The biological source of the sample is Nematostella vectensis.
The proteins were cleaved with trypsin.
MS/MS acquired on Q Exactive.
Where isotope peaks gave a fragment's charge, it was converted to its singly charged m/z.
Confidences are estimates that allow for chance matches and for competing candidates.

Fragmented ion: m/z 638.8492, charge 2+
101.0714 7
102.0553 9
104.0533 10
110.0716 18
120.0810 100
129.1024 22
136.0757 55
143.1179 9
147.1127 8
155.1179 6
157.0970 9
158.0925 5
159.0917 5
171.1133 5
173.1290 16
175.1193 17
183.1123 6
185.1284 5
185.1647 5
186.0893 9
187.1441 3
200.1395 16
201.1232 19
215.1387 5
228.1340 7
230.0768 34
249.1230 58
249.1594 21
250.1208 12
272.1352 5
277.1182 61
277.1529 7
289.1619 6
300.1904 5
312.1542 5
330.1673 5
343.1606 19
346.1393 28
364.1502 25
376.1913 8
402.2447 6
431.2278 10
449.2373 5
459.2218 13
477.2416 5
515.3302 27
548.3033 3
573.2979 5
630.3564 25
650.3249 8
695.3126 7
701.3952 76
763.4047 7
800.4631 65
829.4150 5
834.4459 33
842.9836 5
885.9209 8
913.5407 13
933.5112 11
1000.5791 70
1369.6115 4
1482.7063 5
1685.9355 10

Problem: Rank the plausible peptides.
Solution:
- FESLVADLINR, high

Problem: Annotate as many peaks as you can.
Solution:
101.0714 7 unknown
102.0553 9 immonium E
104.0533 10 unknown
110.0716 18 unknown
120.0810 100 immonium F
129.1024 22 unknown
136.0757 55 unknown
143.1179 9 internal VA-CO
147.1127 8 unknown
155.1179 6 unknown
157.0970 9 unknown
158.0925 5 y1-NH3+
159.0917 5 unknown
171.1133 5 internal VA
173.1290 16 internal SL-CO
175.1193 17 y1+
183.1123 6 internal SL-H2O
185.1284 5 unknown
185.1647 5 unknown
186.0893 9 unknown
187.1441 3 unknown
200.1395 16 internal IN-CO
201.1232 19 internal SL
215.1387 5 unknown
228.1340 7 internal IN
230.0768 34 unknown
249.1230 58 a2+
249.1594 21 unknown
250.1208 12 unknown
272.1352 5 y2-NH3+
277.1182 61 b2+
277.1529 7 unknown
289.1619 6 y2+
300.1904 5 internal SLV
312.1542 5 internal ESL-H2O
330.1673 5 internal ESL
343.1606 19 unknown
346.1393 28 b3-H2O+
364.1502 25 b3+
376.1913 8 unknown
402.2447 6 y3+
431.2278 10 unknown
449.2373 5 unknown
459.2218 13 b4-H2O+
477.2416 5 unknown
515.3302 27 y4+
548.3033 3 unknown
573.2979 5 unknown
630.3564 25 y5+
650.3249 8 unknown
695.3126 7 unknown
701.3952 76 y6+
763.4047 7 unknown
800.4631 65 y7+
829.4150 5 unknown
834.4459 33 unknown
842.9836 5 unknown
885.9209 8 unknown
913.5407 13 y8+
933.5112 11 unknown
1000.5791 70 y9+
1369.6115 4 unknown
1482.7063 5 unknown
1685.9355 10 unknown

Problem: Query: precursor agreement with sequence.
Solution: Against the calculated m/z of 638.8484, the error is +1.2 ppm.